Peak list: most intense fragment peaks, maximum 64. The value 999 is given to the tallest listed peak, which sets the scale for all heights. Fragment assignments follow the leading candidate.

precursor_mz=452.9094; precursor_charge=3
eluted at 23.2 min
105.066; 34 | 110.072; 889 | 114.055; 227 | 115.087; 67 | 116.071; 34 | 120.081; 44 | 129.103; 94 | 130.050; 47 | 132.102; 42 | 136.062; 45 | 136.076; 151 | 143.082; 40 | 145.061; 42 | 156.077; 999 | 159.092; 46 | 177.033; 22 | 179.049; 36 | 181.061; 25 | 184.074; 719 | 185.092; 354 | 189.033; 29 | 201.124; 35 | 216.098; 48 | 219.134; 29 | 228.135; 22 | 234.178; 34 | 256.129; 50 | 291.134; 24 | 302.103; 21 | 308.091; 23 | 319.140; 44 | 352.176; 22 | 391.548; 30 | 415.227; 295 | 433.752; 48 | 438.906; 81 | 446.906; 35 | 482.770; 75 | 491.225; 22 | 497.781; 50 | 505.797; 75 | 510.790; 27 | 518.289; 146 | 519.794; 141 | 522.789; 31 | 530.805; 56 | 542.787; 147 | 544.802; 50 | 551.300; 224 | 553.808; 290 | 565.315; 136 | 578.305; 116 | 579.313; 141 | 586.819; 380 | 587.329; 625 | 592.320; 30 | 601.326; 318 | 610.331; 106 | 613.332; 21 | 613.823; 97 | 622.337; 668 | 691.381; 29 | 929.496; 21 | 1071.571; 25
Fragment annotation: Imm-H = 110.072, b1 = 114.055, internal-AA-28 = 115.087, Imm-Y = 136.076, internal-AA = 143.082, y1 = 156.077, b2 = 185.092, a3 = 228.135, b3 = 256.129, y2 = 319.140, y11^3+ = 391.548, y12^3+ = 415.227, b9^2+ = 433.752, precursor-18^3+ = 446.906, y4 = 491.225, b11-18^2+ = 510.790, b11^2+ = 519.794, y9^2+ = 522.789, y10-17^2+ = 542.787, y10^2+ = 551.300, y11-17^2+ = 578.305, y11^2+ = 586.819, b12-18^2+ = 592.320, b12^2+ = 601.326, y12-18^2+ = 613.332, y12-17^2+ = 613.823, y12^2+ = 622.337
Proposed peptide: (+42.01)-AAAGARGLRATYH
Confidence: 99%
PTMs: acetylation on the N-terminus | Molecular formula: C58H93N21O17 | Share of listed intensity explained: 62% | Bond coverage: 7 of 12 | Protein match: Mitochondrial pyruvate carrier 2 (Mpc2, Q9D023) | Location: 2-14 | Precursor neutral mass: 1355.706 Da | Residues the ladder does not order: A5-R9, A10-T11

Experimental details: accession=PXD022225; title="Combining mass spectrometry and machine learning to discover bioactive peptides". The sample was prepared from Mus musculus. Heat-stabilized tissue extracted with 0.5% acetic acid or 6 M urea, 10 kDa MWCO filtration, C8 StageTips, no reduction/alkylation; nano-LC C18 160 min gradient on Q Exactive/QE HF, top6 HCD DDA. No protease digestion was performed before the peptides were measured. Precursors were fragmented using HCD.